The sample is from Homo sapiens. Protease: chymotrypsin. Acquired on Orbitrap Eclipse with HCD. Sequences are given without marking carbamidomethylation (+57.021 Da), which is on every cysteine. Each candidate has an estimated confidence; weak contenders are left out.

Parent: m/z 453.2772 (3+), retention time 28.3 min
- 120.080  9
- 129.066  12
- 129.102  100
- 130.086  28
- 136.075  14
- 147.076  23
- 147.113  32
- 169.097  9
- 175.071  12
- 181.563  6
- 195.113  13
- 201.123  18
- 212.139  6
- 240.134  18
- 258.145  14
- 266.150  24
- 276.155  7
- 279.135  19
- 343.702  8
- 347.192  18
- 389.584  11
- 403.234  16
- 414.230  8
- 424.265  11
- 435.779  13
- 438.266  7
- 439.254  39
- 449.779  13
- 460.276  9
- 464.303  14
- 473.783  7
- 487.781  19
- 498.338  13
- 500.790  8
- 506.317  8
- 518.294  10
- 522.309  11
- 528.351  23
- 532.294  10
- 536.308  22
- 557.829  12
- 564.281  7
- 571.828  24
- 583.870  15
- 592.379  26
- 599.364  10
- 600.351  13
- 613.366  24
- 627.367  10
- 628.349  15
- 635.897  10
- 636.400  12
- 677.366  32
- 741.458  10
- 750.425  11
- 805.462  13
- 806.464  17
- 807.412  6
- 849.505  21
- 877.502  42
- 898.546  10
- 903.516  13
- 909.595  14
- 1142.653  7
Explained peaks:
147.113 → y(1)+ +K
276.155 → y(2)+ +E
347.192 → y(3)+ +A
460.276 → y(4)+ +I
464.303 → y(8)++
528.351 → y(9)++ +K
592.379 → y(10)++ +Q
635.897 → y(11)++ +S
424.265 → y(11)+++
175.071 → b(2)+ +SS
343.702 → b(6)++
898.546 → b(8)+ +LV
449.779 → b(8)++
506.317 → b(9)++ +I
129.102 → y(1)-H2O+
130.086 → y(1)-NH3+
258.145 → y(2)-H2O+
909.595 → y(8)-H2O+
583.870 → y(10)-NH3++
147.076 → a(2)+
636.400 → y(11)++ iso1
Best candidate: SSQKVRLVIAEK (99%)
Modifications: none | Elemental formula: C59H108N18O18 | Theoretical neutral mass: 1356.8089 Da | Backbone bonds with an ion: 9 of 11 | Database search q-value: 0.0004 | Measured neutral mass: 1356.810 Da | Specificity: one end was not made by the enzyme | Order not shown by the fragments: V5-R6, L7-V8